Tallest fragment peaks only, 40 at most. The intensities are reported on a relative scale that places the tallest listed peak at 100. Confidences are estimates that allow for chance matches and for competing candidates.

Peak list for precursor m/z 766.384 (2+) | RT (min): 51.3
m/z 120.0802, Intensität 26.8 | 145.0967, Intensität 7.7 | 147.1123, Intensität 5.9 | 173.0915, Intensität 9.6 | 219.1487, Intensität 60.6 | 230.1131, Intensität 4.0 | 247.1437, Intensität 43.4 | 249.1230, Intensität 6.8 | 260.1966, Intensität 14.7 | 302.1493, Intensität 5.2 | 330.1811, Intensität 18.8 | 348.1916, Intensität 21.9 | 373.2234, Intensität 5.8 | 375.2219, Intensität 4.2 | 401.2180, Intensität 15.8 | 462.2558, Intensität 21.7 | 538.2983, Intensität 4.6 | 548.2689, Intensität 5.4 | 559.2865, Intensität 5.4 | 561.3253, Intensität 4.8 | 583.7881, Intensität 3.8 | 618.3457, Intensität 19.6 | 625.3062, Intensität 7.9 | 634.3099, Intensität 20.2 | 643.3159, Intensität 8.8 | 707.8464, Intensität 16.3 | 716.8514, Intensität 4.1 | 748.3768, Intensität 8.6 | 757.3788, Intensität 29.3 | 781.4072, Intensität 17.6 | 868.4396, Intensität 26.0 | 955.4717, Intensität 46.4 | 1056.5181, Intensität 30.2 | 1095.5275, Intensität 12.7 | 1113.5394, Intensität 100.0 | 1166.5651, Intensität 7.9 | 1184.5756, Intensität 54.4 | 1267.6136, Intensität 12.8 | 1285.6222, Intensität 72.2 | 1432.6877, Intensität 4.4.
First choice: VFTAGTSSYGVSDLK, very strong, 99%
Modifications: none | Chemical formula: C68H106N16O24 | Monoisotopic mass: 1530.7566 Da | Bond coverage: 14 of 14 | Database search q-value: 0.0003 | Precursor neutral mass: 1530.753 Da
Marked peaks:
| m/z | ion |
|---|---|
| 120.0802 | imm F |
| 145.0967 | TA-CO internal |
| 147.1123 | y1+ |
| 173.0915 | TA internal |
| 219.1487 | a2+ |
| 230.1131 | TAG internal |
| 247.1437 | b2+ |
| 249.1230 | FT internal |
| 260.1966 | y2+ |
| 330.1811 | b3-H2O+ |
| 348.1916 | b3+ |
| 375.2219 | y3+ |
| 401.2180 | b4-H2O+ |
| 462.2558 | y4+ |
| 548.2689 | y11-H2O++ |
| 559.2865 | b6-H2O+ |
| 561.3253 | y5+ |
| 583.7881 | y12-H2O++ |
| 618.3457 | y6+ |
| 634.3099 | y13-H2O++ |
| 643.3159 | y13++ |
| 707.8464 | y14-H2O++ |
| 716.8514 | y14++ |
| 757.3788 | prec-H2O++ |
| 781.4072 | y7+ |
| 868.4396 | y8+ |
| 955.4717 | y9+ |
| 1056.5181 | y10+ |
| 1095.5275 | y11-H2O+ |
| 1113.5394 | y11+ |
| 1166.5651 | y12-H2O+ |
| 1184.5756 | y12+ |
| 1267.6136 | y13-H2O+ |
| 1285.6222 | y13+ |
| 1432.6877 | y14+ |

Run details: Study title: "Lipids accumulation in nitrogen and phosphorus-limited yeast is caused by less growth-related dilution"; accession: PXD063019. The study's record names Yarrowia lipolytica and Rhodotorula toruloides. Sample details: strain: IFO0880; material: cells; method: label-free data-dependent acquisition, Orbitrap Fusion Lumos. Proteins were proteolysed with trypsin. Fragmentation = HCD.